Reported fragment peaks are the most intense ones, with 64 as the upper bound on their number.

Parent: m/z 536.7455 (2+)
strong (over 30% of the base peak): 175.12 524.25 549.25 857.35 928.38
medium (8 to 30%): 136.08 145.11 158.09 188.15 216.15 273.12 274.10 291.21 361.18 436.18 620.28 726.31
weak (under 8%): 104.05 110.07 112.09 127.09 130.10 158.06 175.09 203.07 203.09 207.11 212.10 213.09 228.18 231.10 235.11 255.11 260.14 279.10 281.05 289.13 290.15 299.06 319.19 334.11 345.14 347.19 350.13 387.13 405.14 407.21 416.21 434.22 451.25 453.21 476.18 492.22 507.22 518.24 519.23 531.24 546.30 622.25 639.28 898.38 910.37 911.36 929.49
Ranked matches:
  (itraq4)-AMSDAYDR | 99%
PTMs: an iTRAQ 4-plex tag on the N-terminus
Formula: C41[13C]3H69N12[15N]O16S
Monoisotopic mass: 1071.4777 Da
Precursor error: -1.2 ppm
Matched intensity: 74%
Bonds covered: 7 of 7
Neutral mass: 1071.476 Da
Residues the ladder does not order: none
Matched peaks:
- 175.12: y1
- 290.15: y2
- 453.21: y3
- 524.25: y4
- 639.28: y5
- 726.31: y6
- 857.35: y7
- 216.15: b1
- 347.19: b2
- 434.22: b3
- 549.25: b4
- 620.28: b5
- 898.38: b7
- 158.09: y1-NH3
- 273.12: y2-NH3
- 436.18: y3-NH3
- 507.22: y4-NH3
- 622.25: y5-NH3
- 416.21: b3-H2O
- 531.24: b4-H2O
- 188.15: a1
- 319.19: a2
- 203.07: internal SD
- 207.11: internal AY-CO
- 235.11: internal AY
- 274.10: internal SDA
- 279.10: internal YD
- 334.11: internal MSD
- 350.13: internal DAY
- 405.14: internal MSDA
- 104.05: Imm-M
- 112.09: Imm-R-NH3
- 136.08: Imm-Y
- 145.11: tag ion

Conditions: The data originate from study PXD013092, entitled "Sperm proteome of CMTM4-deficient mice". organism=Mus musculus. Experimental condition: material: sperm; itraq mix: Cmtm4 knockout and wild type. Protein digestion was performed with trypsin. Spectra from Q Exactive.